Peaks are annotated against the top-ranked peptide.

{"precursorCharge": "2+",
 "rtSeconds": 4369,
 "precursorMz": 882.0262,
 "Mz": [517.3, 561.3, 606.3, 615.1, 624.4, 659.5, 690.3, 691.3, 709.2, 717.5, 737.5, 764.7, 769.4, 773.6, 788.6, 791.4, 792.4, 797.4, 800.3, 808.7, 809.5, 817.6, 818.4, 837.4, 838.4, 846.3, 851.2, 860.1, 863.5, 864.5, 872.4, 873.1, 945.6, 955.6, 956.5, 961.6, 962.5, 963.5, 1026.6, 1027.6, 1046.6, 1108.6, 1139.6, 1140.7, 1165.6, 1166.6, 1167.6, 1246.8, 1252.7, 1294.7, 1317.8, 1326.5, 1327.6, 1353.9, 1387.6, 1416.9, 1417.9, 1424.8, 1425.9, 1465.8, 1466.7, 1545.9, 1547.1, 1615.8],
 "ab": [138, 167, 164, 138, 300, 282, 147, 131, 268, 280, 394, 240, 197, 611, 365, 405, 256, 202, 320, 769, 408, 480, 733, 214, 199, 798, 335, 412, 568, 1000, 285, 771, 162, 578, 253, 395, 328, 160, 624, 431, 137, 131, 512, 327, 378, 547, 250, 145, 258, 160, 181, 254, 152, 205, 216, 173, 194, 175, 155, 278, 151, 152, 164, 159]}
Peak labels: y_5 at 517.3, y_7 +SI at 717.5, y_8 +T at 818.4, y_9 +H at 955.6, y_10 +A at 1026.6, y_11 +L at 1139.6, y_12 +I at 1252.7, y_13 +T at 1353.9, y_14 +A at 1424.8, y_15++ +L at 769.4, b_6 at 624.4, b_7 +L at 737.5, b_9 +AH at 945.6, b_10 +T at 1046.6, b_12 +SI at 1246.8, b_13 +A at 1317.8, b_13++ at 659.5, b_14 +V at 1416.9, b_15 +E at 1545.9, b_15++ at 773.6, y_11-H2O++ at 561.3, b_6-H2O at 606.3, precursor-H2O++ at 873.1, y_9 M+1 at 956.5, y_10 M+1 at 1027.6, y_11 M+1 at 1140.7, y_14 M+1 at 1425.9
Top hit: KPLATILAHTSIAVEAK
Certainty: almost certain
Lower-ranked matches: none
Modifications: none
Chemical formula: C80H139N21O23
Error: +1.5 ppm
Share of listed intensity explained: 42%
Cleavages seen: 13 of 16
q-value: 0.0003
Species: Thermaerobacillus caldiproteolyticus
Observed mass: 1762.038 Da
Order taken from the database: K1-P2, S11-I12, A16-K17

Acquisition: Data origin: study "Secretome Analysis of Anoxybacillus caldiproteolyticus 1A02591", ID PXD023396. The sample originates from Thermaerobacillus caldiproteolyticus. Conditions of this sample: strain: 1A02591; material: culture supernatant (secretome); medium: casein medium (0.3% casein, 0.2% yeast extract, artificial seawater, pH 7.5); time: 12 h growth at 55°C; extract: TCA/acetone precipitated proteins, trypsin digest; genome: JAEILW000000000. The protease here was trypsin. These are CID spectra acquired on LTQ Orbitrap Elite. Fragment masses are of low resolution, good to about 0.5 m/z.